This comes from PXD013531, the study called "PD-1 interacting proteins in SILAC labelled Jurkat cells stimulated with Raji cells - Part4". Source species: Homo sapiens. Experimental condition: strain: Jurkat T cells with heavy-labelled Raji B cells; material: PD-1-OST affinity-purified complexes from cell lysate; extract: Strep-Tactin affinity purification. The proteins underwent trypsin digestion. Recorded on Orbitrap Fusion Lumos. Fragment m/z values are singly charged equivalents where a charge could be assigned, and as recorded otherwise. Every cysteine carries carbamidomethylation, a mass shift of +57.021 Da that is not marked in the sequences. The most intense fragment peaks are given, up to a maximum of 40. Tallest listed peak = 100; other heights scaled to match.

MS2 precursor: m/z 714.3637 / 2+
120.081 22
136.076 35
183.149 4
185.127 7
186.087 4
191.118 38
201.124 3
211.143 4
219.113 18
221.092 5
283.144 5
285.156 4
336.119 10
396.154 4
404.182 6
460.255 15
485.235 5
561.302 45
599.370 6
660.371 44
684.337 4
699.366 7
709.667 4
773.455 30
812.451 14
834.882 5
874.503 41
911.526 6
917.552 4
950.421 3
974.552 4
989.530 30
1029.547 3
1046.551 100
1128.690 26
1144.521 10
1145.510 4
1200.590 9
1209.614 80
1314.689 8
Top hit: AFYGDTLVTGFAR(+10), 0.99
Mods: a heavy SILAC label on R13
Molecular formula: C60[13C]6H96N12[15N]4O19
Mass error: +0.6 ppm
Intensity explained: 77%
Bonds covered: 9 of 12
Protein's organism: Homo sapiens
Order not fixed by the main ion series: A1-F2, G10-A12
What each peak is:
ion	m/z
y1	185.13
y4	460.26
y5	561.30
y6	660.37
y7	773.46
y8	874.50
y9	989.53
y10	1046.55
y11	1209.61
b2	219.11
a2	191.12
internal-VT	201.12
internal-YG	221.09
internal-YGD	336.12
imm(F)	120.08
imm(Y)	136.08